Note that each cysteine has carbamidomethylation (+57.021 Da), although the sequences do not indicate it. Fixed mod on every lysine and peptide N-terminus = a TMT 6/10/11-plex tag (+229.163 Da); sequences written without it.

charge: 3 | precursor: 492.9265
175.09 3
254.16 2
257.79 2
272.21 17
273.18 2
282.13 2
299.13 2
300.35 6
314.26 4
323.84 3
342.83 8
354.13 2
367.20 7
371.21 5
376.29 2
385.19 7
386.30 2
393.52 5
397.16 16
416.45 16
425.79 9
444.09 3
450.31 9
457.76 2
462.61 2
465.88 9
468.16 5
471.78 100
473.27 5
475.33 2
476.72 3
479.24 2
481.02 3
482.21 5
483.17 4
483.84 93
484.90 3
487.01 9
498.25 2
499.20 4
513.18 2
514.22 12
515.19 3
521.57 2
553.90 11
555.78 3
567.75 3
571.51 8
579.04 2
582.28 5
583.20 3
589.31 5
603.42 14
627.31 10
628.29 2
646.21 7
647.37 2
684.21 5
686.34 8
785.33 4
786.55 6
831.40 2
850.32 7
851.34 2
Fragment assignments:
- 175.09: y1 +R
- 272.21: y2 +P
- 371.21: y3 +V
- 499.20: y4 +Q
- 646.21: y5 +M[Oxidation]
- 397.16: y6^2+ +M[Oxidation]
- 850.32: y7 +G
- 425.79: y7^2+
- 555.78: y9^2+ +FL
- 367.20: b1 +H
- 514.22: b2 +F
- 627.31: b3 +L
- 342.83: b4^2+ +G
- 831.40: b5 +M[Oxidation]
- 416.45: b5^2+
- 553.90: b7^2+ +M[Oxidation]Q
- 603.42: b8^2+ +V
- 487.01: precursor-H2O^3+
- 515.19: b2 iso1
- 628.29: b3 iso1
- 647.37: y5 iso1
- 851.34: y7 iso1
Peptide: HFLGM[Oxidation]M[Oxidation]QVPR - 0.99
Modifications: oxidation on M5 and oxidation on M6 | Theoretical neutral mass: 1475.7580 Da | Explained intensity: 33% | Bonds covered: 9 of 9 | Source protein: Aminoacyl-histidine dipeptidase (PAPYR_4967, A0ABQ8UIW2) | Measured neutral mass: 1475.758 Da

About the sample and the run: Taxon: Paratrimastix pyriformis. The study maps the subcellular proteome of the free-living anaerobic flagellate Paratrimastix pyriformis, which has reduced mitochondria, using LOPIT. Differential centrifugation fractions were TMT-labelled, pooled into one multiplex and split into high-pH reversed-phase fractions, to assign proteins to organelles including those of one-carbon folate metabolism. Sample conditions: material: cells; tmt channels: differential centrifugation subcellular fractions (LOPIT). Enzyme used for proteolysis: trypsin. Note that the data were acquired on Orbitrap Fusion with CID fragmentation. Fragment tolerance: 0.5 m/z.